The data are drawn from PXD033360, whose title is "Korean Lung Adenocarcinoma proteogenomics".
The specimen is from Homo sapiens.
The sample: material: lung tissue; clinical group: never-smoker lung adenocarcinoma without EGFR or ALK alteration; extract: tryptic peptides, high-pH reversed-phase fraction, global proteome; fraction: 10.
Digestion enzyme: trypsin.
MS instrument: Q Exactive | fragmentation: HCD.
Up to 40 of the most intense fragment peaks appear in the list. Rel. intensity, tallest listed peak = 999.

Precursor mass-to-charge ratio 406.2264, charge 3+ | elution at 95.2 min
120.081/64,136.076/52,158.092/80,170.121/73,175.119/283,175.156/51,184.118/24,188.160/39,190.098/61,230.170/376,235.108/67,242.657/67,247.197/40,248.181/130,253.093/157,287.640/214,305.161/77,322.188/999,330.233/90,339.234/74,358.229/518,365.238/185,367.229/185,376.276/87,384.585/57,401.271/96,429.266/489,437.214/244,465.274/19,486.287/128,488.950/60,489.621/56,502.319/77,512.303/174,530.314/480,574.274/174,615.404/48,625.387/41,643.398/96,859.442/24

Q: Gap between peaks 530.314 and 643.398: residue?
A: A gap of 113.084 fits leucine or isoleucine (L/I), residue mass 113.084.

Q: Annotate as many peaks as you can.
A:
y2+ 322.188
b1+ 358.229
b2+ 429.266
b3+ 530.314
intact tag 230.170
y1+ 175.119
y3+ 437.214
y4++ 287.640
y4+ 574.274
b3-H2O+ 512.303
internal HD 253.093
a2+ 401.271
b4+ 643.398
a1+ 330.233
y1-NH3+ 158.092
a3+ 502.319
y2-NH3+ 305.161
imm(F) 120.081
a4+ 615.404
b4-H2O+ 625.387
y7+ 859.442

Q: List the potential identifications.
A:
#1 [TMT6plex]-QATLHDFR (prob. 99%)

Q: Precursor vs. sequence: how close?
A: theoretical_mz=406.2260; error=+0.9 ppm.

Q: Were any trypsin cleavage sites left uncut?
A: None.

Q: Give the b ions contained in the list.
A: b1, b2, b3 and b4.

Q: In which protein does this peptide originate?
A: Pulmonary surfactant-associated protein A1 (SFTPA1, Q8IWL2), residues 108 to 115 (other genes whose proteins hold it: 1).